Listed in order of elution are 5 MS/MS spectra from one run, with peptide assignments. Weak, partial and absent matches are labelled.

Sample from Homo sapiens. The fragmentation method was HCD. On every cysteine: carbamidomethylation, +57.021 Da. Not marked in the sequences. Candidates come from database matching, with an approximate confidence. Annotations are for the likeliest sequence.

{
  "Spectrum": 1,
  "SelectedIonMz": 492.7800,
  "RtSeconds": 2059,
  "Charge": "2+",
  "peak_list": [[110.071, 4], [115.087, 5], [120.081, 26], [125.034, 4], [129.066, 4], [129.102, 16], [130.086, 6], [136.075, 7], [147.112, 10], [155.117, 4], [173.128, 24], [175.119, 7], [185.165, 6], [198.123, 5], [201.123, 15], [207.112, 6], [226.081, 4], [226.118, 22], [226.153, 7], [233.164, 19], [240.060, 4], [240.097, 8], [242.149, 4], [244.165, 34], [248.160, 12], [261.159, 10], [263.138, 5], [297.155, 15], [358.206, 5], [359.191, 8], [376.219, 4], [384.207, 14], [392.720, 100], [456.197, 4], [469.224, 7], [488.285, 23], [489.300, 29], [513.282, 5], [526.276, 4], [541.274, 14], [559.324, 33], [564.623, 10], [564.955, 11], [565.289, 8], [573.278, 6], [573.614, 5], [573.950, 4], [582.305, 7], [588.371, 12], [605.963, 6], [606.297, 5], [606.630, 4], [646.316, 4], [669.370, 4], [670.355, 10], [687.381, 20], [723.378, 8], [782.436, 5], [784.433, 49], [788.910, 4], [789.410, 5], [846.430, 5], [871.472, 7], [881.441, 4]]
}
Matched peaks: 147.11 is y1; 244.17 is y2; 488.29 is y4; 559.32 is y5; 687.38 is y6; 784.43 is y7; 392.72 is y7++; 871.47 is y8; 201.12 is b2; 129.10 is y1-H2O; 130.09 is y1-NH3; 226.15 is y2-H2O; 670.36 is y6-NH3; 384.21 is y7-NH3++; 723.38 is b7-H2O; 173.13 is a2; 198.12 is internal PQ-CO; 226.12 is internal PQ; 297.16 is internal PQA; 541.27 is internal PQAPF; 120.08 is immonium F
Rank 1: LSPQAPFPK
Estimated confidence: secure, 99%
Modifications: none; Monoisotopic mass: 983.5440 Da; Explained intensity: 62%; Bond coverage: 7 of 8

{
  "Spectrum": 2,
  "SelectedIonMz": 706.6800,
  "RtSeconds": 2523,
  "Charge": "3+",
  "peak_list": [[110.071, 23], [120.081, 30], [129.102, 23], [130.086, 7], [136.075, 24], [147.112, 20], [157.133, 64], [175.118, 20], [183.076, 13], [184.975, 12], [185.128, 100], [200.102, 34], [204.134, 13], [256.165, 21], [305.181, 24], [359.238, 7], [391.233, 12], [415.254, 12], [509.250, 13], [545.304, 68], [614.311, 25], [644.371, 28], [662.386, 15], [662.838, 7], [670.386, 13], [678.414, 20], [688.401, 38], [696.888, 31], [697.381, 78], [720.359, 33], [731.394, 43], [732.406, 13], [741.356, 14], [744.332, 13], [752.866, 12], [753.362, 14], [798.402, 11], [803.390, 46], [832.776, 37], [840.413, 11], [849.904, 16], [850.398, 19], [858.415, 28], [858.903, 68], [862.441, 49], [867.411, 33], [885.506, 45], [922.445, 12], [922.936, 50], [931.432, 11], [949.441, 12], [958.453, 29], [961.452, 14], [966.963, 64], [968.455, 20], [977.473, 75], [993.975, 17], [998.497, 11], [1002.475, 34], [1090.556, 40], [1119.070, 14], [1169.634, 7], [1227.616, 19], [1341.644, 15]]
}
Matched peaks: 175.12 is y1; 359.24 is y3; 545.30 is y5; 644.37 is y6; 731.39 is y7; 862.44 is y8; 977.47 is y9; 1090.56 is y10; 1227.62 is y11; 614.31 is y11++; 1341.64 is y12; 752.87 is y13++; 803.39 is y14++; 867.41 is y15++; 931.43 is y16++; 966.96 is y17++; 1002.48 is y18++; 185.13 is b2; 256.17 is b3; 858.42 is y15-H2O++; 858.90 is y15-NH3++; 922.45 is y16-H2O++; 922.94 is y16-NH3++; 958.45 is y17-NH3++; 993.98 is y18-NH3++; 157.13 is a2; 200.10 is internal AQ; 110.07 is immonium H; 136.08 is immonium Y; 753.36 is y13++ isotope
Rank 1: LAAQQTYNHLDMSVGEALR isolated at M+1
Estimated confidence: probable, 85%
Modifications: none; Monoisotopic mass: 2116.0371 Da; Explained intensity: 62%; Bond coverage: 16 of 18

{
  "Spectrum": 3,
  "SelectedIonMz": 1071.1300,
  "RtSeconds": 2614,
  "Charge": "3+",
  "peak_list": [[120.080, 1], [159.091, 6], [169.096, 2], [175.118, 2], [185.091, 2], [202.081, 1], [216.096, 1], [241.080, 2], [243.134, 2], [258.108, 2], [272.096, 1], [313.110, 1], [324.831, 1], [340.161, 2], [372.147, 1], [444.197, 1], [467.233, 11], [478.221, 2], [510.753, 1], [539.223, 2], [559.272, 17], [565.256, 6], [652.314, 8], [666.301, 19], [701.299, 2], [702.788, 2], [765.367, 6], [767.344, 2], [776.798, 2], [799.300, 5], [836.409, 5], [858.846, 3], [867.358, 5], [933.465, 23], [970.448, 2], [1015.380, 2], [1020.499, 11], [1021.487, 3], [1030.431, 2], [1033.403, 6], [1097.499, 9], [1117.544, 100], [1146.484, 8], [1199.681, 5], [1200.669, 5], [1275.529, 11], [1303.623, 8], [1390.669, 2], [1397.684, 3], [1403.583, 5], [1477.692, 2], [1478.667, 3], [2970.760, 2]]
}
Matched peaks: 175.12 is y1; 478.22 is y4; 565.26 is y5; 666.30 is y6; 765.37 is y7; 836.41 is y8; 933.47 is y9; 467.23 is y9++; 1020.50 is y10; 510.75 is y10++; 1117.54 is y11; 559.27 is y11++; 1303.62 is y12; 652.31 is y12++; 1390.67 is y13; 1477.69 is y14; 539.22 is b5; 799.30 is b7; 1033.40 is b9; 1146.48 is b10; 1275.53 is b11; 1403.58 is b12; 867.36 is b15++; 1015.38 is b9-H2O; 858.85 is b15-NH3++; 169.10 is internal PA; 185.09 is internal PS; 202.08 is internal NS; 243.13 is internal LE; 258.11 is internal QE; 372.15 is internal QEN; 120.08 is immonium F; 159.09 is immonium W
Rank 1: GSEHQEMSFLEQENSSSWPSPAVTSSSER isolated at M+1
Estimated confidence: uncertain, 55%
Other contenders: GSEHQEMSFLEQEN(deam)SSSWPSPAVTSSSER (outside chance, 25%); GSEHQEMSFLEQ(deam)ENSSSWPSPAVTSSSER (outside chance, 5%)

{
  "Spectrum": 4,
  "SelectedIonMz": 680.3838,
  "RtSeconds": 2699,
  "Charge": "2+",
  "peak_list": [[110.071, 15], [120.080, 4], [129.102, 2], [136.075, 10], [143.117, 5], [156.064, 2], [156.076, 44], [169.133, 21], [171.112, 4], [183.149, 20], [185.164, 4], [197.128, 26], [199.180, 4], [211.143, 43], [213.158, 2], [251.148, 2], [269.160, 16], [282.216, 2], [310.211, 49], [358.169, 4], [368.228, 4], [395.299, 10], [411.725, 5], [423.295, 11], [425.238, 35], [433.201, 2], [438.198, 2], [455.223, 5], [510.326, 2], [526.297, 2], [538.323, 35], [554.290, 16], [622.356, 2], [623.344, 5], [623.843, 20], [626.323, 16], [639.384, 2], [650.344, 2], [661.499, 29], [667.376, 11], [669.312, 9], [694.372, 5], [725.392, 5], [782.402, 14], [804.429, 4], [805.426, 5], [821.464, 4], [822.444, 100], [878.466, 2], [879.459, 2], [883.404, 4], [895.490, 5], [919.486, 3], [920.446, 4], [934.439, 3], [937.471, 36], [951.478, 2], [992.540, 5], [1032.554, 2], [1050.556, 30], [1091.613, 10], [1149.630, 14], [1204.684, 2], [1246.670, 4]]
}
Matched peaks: 156.08 is y1; 269.16 is y2; 368.23 is y3; 626.32 is y6; 725.39 is y7; 822.44 is y8; 411.73 is y8++; 937.47 is y9; 1050.56 is y10; 1149.63 is y11; 1246.67 is y12; 623.84 is y12++; 211.14 is b2; 310.21 is b3; 423.30 is b4; 538.32 is b5; 992.54 is b10; 1091.61 is b11; 1204.68 is b12; 251.15 is y2-H2O; 804.43 is y8-H2O; 920.45 is y9-NH3; 183.15 is a2; 282.22 is a3; 395.30 is a4; 510.33 is a5; 169.13 is internal PV-CO; 185.16 is internal VL-CO; 197.13 is internal PV; 213.16 is internal VL; 358.17 is internal VSGN; 425.24 is internal PVLD; 455.22 is internal PVSGN; 554.29 is internal PVSGNV; 110.07 is immonium H
Rank 1: LPVLDPVSGNVLH
Estimated confidence: secure, 99%
Modifications: none; Monoisotopic mass: 1358.7558 Da; Explained intensity: 81%; Bond coverage: 10 of 12

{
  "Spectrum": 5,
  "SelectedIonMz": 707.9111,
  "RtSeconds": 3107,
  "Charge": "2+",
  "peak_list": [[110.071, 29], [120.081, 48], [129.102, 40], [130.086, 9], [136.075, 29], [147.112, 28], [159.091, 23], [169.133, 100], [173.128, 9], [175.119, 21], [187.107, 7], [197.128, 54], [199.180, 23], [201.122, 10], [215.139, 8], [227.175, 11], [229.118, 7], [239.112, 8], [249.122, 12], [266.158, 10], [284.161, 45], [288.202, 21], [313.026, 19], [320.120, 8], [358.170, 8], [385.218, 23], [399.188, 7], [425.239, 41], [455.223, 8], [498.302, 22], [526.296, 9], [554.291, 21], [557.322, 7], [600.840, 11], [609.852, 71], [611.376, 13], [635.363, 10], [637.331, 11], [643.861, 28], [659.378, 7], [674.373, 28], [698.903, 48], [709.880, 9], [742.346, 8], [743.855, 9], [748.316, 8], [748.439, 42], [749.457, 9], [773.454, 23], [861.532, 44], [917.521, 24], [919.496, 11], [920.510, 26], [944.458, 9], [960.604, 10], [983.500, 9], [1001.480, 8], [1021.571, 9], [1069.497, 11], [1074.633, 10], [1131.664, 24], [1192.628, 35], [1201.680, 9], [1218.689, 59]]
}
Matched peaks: 147.11 is y1; 385.22 is y3; 498.30 is y4; 611.38 is y5; 748.44 is y6; 861.53 is y7; 960.60 is y8; 1074.63 is y9; 1218.69 is y11; 609.85 is y11++; 659.38 is y12++; 197.13 is b2; 284.16 is b3; 455.22 is b5; 554.29 is b6; 917.52 is b9; 1131.66 is b11; 129.10 is y1-H2O; 130.09 is y1-NH3; 266.16 is y2-H2O; 1201.68 is y11-NH3; 600.84 is y11-H2O++; 557.32 is b11-H2O++; 169.13 is a2; 526.30 is a6; 698.90 is precursor-H2O++; 187.11 is internal VS; 199.18 is internal IL-CO; 215.14 is internal LT; 227.18 is internal IL; 239.11 is internal TH; 358.17 is internal VSGN; 110.07 is immonium H
Rank 1: PVSGNVLHILTHK
Estimated confidence: secure, 99%
Modifications: none; Monoisotopic mass: 1413.8092 Da; Explained intensity: 62%; Bond coverage: 12 of 12